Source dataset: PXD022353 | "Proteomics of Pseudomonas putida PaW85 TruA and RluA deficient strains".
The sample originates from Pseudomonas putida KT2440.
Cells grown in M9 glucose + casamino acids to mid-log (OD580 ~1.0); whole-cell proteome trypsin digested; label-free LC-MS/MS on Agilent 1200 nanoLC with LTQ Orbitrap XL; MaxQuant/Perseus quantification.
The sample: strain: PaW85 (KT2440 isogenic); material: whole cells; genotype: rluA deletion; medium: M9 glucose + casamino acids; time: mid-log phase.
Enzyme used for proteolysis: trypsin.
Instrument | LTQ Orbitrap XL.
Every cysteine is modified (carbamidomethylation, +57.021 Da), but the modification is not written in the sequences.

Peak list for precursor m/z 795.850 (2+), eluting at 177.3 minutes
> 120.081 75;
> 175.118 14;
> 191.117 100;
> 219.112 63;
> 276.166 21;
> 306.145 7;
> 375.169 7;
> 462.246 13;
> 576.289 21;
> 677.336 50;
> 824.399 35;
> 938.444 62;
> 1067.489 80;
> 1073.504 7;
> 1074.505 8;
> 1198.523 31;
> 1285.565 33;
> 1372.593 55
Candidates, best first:
1. AFSSMENFTNWTR: 99%
Formula: C70H99N19O22S | Theoretical neutral mass: 1589.6933 Da | Backbone bonds with an ion: 11 of 12 | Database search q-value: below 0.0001 | Neutral mass: 1589.685 Da
Peak labels: 175.118 [y1], 276.166 [y2], 462.246 [y3], 576.289 [y4], 677.336 [y5], 824.399 [y6], 938.444 [y7], 1067.489 [y8], 1198.523 [y9], 1285.565 [y10], 1372.593 [y11], 219.112 [b2], 306.145 [b3], 375.169 [b4-18], 191.117 [a2], 120.081 [Imm-F]